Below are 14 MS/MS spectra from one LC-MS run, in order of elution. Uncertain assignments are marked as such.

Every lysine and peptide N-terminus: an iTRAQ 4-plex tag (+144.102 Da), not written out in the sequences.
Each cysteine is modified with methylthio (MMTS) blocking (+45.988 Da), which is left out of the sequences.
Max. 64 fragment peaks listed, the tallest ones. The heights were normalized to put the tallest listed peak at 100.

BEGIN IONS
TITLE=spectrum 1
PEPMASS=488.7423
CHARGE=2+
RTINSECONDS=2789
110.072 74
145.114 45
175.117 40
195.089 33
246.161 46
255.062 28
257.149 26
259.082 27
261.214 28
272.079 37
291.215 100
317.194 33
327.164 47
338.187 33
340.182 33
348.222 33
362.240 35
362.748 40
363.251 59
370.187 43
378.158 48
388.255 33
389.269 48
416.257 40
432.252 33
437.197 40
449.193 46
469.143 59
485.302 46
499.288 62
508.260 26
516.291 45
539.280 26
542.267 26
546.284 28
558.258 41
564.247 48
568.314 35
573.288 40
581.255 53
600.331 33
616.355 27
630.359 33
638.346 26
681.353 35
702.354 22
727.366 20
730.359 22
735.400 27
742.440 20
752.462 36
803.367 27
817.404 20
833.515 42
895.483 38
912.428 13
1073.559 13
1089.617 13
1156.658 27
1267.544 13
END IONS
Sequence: unidentified

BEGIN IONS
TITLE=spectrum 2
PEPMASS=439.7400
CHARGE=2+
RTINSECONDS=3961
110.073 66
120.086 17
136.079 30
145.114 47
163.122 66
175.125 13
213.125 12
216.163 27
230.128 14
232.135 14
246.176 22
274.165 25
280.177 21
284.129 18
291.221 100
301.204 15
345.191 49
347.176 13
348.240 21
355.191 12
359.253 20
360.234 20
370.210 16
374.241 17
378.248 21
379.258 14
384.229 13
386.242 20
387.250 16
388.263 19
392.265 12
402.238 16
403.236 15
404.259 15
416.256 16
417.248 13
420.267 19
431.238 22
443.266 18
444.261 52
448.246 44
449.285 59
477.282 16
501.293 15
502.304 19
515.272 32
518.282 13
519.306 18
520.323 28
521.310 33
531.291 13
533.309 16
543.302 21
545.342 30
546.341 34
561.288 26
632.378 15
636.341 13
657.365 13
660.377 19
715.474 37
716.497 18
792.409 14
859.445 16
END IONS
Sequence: none found

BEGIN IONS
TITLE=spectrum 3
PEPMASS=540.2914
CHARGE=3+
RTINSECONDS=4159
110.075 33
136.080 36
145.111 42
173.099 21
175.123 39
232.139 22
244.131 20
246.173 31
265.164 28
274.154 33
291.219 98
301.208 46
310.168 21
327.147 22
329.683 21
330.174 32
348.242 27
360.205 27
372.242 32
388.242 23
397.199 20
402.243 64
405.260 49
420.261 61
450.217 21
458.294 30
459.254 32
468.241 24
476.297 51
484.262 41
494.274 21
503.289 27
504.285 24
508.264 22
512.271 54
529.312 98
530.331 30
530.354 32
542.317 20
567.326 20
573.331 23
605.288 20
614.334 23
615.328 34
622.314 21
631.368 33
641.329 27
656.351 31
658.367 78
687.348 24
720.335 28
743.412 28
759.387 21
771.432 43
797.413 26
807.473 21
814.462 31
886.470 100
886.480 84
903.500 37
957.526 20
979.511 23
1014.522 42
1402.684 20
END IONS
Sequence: RGWNSPIPFEK
Confidence: 0.35
Other possibilities: other (0.65)
Annotated peaks:
- 145.111: intact tag
- 291.219: y1+
- 301.208: b1+
- 329.683: b4++
- 402.243: y2-H2O+
- 420.261: y2+
- 567.326: y3+
- 641.329: b4-NH3+
- 656.351: b10-NH3++
- 658.367: b4+

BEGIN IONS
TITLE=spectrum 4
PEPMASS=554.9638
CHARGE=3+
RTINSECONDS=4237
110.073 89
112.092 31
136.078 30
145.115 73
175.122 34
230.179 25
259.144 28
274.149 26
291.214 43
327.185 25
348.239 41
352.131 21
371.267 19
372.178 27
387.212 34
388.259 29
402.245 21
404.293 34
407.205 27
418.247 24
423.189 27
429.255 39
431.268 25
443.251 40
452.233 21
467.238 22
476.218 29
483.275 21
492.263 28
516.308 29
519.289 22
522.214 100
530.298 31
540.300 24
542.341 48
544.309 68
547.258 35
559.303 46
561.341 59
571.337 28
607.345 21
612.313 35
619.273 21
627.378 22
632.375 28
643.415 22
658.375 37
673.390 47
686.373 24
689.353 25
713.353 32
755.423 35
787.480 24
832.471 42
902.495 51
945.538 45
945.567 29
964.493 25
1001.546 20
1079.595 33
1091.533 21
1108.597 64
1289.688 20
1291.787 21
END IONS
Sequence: MMDPVLAEANKR
Confidence: 0.50
Other possibilities: other (0.50)
Annotated peaks:
- 175.122: y1+
- 522.214: b3+
- 571.337: y9++
- 619.273: b4+
- 832.471: y6+
- 945.567: y7+

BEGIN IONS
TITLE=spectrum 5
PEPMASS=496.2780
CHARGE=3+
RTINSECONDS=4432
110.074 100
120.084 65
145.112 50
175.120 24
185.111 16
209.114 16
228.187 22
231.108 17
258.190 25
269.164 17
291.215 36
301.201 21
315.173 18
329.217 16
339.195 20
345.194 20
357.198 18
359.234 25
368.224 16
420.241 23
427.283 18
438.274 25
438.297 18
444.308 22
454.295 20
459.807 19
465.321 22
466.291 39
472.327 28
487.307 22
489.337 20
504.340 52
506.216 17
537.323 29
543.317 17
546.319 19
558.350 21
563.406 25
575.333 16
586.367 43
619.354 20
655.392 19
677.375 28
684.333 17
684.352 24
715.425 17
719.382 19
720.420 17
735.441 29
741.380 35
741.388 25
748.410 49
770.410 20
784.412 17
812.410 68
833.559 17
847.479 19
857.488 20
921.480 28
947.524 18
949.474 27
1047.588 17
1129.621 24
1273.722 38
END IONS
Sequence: unknown

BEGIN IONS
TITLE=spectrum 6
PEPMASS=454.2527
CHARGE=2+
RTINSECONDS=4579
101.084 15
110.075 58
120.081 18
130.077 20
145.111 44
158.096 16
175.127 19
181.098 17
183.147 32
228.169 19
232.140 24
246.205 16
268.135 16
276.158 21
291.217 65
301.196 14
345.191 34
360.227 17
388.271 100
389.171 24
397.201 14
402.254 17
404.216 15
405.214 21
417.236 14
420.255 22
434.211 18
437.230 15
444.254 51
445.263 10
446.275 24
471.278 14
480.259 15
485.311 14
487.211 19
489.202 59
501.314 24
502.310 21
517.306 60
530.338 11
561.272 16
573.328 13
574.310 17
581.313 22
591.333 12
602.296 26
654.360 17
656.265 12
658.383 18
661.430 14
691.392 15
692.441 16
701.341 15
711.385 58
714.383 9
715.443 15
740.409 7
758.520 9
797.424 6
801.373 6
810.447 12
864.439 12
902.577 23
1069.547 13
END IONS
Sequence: unidentified

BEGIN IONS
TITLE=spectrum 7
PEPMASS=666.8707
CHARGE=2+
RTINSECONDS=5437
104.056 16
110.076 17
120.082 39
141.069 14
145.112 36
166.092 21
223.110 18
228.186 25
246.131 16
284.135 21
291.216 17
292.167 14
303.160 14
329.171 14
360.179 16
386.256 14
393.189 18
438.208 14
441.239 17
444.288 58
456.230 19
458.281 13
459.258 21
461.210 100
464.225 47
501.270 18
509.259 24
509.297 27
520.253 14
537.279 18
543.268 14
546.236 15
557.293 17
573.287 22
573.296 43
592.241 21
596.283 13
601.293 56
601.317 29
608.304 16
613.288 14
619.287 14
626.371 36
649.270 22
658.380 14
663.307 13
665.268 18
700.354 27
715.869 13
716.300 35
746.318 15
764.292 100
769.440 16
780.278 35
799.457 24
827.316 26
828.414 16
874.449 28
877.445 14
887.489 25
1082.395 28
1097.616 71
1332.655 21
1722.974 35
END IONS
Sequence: unidentified

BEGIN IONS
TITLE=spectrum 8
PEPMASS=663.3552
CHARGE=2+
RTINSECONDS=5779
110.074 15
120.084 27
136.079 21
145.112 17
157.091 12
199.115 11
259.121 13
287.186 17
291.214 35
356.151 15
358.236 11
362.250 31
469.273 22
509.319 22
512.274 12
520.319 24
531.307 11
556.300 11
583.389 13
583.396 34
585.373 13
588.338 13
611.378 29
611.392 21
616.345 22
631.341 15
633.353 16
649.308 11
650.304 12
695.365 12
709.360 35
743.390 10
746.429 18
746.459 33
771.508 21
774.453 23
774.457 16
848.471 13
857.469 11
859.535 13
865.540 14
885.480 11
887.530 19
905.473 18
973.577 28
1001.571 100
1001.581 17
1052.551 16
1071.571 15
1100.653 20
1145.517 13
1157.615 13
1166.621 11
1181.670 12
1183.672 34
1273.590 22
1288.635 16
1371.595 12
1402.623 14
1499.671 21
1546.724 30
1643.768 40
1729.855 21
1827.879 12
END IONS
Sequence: none found

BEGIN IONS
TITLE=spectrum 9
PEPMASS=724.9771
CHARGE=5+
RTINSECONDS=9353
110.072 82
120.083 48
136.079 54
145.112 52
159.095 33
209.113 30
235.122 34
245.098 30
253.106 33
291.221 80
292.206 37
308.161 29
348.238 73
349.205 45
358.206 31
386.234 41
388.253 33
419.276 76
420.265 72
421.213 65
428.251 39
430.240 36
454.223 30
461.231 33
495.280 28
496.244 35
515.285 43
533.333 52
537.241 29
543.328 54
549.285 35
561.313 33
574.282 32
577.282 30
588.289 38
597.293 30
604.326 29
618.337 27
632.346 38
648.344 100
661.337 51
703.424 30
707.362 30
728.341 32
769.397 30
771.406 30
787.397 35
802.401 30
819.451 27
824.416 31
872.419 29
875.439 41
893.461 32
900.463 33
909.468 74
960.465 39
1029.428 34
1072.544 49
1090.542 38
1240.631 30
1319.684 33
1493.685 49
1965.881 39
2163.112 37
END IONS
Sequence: none found

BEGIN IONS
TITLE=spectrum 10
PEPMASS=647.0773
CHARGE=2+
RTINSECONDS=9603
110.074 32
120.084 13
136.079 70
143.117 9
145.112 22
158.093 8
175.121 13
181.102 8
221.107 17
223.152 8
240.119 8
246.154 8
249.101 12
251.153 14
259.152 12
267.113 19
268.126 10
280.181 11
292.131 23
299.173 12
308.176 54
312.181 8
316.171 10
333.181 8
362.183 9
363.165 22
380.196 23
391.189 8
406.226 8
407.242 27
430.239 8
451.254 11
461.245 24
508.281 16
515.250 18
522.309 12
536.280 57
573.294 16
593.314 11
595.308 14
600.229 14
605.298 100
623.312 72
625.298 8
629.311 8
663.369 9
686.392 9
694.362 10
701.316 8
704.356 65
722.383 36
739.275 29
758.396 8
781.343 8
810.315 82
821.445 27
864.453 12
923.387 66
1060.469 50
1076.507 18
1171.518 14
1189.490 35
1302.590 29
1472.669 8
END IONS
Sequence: none found

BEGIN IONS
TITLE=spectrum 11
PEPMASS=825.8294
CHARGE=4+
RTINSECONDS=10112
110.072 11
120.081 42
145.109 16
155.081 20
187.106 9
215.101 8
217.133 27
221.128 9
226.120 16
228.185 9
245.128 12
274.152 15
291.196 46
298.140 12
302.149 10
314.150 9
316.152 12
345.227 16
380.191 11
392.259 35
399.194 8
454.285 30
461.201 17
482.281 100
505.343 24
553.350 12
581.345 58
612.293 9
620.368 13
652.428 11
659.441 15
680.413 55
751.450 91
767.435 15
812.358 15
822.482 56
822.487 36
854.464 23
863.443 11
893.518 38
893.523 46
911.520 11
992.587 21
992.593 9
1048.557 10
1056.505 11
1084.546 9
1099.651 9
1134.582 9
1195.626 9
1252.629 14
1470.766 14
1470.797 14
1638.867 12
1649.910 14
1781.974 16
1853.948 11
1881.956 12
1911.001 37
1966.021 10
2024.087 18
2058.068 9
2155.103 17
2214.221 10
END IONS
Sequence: no reliable match

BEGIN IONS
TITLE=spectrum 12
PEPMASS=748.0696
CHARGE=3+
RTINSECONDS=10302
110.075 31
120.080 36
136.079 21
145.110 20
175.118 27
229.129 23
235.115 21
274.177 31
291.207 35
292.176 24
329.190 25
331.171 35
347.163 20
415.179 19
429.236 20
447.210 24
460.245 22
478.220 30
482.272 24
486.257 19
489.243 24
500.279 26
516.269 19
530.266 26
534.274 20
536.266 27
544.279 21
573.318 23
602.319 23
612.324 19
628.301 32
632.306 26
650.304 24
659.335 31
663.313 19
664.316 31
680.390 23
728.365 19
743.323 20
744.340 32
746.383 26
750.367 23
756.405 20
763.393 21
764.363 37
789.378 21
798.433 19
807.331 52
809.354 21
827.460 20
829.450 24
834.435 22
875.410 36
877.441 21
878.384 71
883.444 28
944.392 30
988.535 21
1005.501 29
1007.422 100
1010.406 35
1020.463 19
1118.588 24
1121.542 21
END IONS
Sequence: unidentified

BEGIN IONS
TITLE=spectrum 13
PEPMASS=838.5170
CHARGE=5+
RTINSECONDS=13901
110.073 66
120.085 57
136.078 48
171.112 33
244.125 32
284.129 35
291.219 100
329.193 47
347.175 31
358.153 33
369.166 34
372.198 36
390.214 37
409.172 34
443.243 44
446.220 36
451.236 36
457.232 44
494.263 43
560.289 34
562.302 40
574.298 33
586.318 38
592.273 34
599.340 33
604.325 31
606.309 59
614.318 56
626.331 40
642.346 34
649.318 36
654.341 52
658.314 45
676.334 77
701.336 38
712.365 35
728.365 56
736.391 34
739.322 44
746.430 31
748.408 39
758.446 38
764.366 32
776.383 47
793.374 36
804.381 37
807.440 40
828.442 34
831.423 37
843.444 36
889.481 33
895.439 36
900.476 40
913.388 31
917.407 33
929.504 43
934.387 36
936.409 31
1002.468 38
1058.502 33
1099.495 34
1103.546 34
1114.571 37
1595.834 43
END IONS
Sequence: no peptide assigned

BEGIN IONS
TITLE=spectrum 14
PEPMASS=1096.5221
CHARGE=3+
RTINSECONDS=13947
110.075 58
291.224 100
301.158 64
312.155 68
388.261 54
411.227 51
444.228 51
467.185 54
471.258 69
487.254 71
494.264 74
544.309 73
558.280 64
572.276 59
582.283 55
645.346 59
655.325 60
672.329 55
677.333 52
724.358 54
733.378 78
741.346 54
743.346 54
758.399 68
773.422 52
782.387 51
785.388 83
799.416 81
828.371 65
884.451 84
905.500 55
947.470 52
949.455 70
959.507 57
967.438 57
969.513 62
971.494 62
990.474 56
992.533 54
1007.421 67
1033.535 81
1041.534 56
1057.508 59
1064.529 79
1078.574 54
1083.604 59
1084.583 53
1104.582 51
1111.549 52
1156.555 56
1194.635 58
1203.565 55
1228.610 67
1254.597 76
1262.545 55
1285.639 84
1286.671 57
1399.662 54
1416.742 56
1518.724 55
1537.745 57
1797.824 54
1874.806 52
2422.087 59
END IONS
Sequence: no peptide assigned

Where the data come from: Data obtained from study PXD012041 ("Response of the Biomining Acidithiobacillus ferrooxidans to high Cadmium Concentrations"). In terms of species, the sample is from Acidithiobacillus ferrooxidans ATCC 53993. Recorded for this sample: strain: ATCC 53993; material: cells; itraq mix: control (114), adapted to 100 mM CdSO4 (115), 60 min shock in 75 mM CdSO4 (116). Protein digestion was performed with trypsin. Measurements were performed with TripleTOF 5600 as the instrument.